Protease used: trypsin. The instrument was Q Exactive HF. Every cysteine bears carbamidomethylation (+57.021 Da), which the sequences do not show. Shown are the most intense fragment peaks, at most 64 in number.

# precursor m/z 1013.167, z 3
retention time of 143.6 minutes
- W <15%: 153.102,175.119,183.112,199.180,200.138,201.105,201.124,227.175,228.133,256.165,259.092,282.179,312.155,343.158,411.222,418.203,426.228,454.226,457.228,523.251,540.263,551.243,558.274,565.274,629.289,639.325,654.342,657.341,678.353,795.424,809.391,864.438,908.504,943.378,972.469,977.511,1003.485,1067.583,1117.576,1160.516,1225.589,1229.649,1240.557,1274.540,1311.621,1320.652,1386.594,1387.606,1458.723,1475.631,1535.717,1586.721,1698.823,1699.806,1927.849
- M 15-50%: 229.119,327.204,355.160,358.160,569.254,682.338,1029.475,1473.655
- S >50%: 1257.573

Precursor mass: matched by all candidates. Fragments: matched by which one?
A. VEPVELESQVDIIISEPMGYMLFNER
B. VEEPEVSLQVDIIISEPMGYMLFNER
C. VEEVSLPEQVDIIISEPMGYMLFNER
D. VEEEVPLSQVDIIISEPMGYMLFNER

C; VEEVSLPEQVDIIISEPMGYMLFNER.

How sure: firm
Labelled peaks: y1 = 175.119, y3 = 418.203, y4 = 565.274, y5 = 678.353, y6 = 809.391, y7 = 972.469, y8 = 1029.475, y9 = 1160.516, y10 = 1257.573, y10^2 = 629.289, y11 = 1386.594, y12 = 1473.655, y13 = 1586.721, y14 = 1699.806, b2 = 229.119, b3 = 358.160, b4 = 457.228, b6 = 657.341, b11 = 1225.589, y10-17 = 1240.557, b6-18 = 639.325, b12-18 = 1320.652, a2 = 201.124, internal II-28 = 199.180, internal QV-28 = 200.138, internal II = 227.175, internal QV = 228.133, internal EE = 259.092, internal QVD = 343.158, internal PEQ = 355.160, internal PEQV = 454.226, internal PEQVD = 569.254, internal PEQVDI = 682.338, y11 iso1 = 1387.606